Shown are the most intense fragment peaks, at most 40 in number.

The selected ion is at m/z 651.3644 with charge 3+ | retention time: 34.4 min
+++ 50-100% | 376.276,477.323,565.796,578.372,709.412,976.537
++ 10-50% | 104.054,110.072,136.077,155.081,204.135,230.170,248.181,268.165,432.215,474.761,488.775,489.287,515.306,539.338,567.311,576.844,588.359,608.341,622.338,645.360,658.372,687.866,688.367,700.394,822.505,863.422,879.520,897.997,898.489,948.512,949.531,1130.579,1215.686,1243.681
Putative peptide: [TMT6plex]-RTC[Carbamidomethyl]ESLPGIMTTK[TMT6plex] (almost certain)
Modified residues: a TMT 6/10/11-plex tag on the N-terminus, carbamidomethylation on C3 and a TMT 6/10/11-plex tag on K13; Elemental formula: C77[13C]8H148N20[15N]2O25S2; Calculated monoisotopic mass: 1951.0636 Da; Protein match: Plasmalemma vesicle-associated protein (Plvap, Q9WV78); Residues: 267-279; Protein's organism: Rattus norvegicus; Precursor neutral mass: 1951.071 Da; Residues the ladder does not order: R1-S5, L6-P7
What each peak is:
104.054 immonium M
155.081 internal PG
230.170 cleaved tag
268.165 internal LPG
376.276 y1
432.215 b5^2
477.323 y2
565.796 b8^2
578.372 y3
622.338 b9^2
645.360 prec-H2O^3
687.866 b10^2
688.367 b10^2 M+1
709.412 y4
822.505 y5
863.422 b5
879.520 y6
976.537 prec^2
1130.579 b8
1243.681 b9

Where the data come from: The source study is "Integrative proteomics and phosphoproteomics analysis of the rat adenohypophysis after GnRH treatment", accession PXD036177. Sample source (organism): Rattus norvegicus. Peptides were generated by digestion with trypsin. Spectra were acquired by HCD fragmentation; the instrument was Q Exactive HF.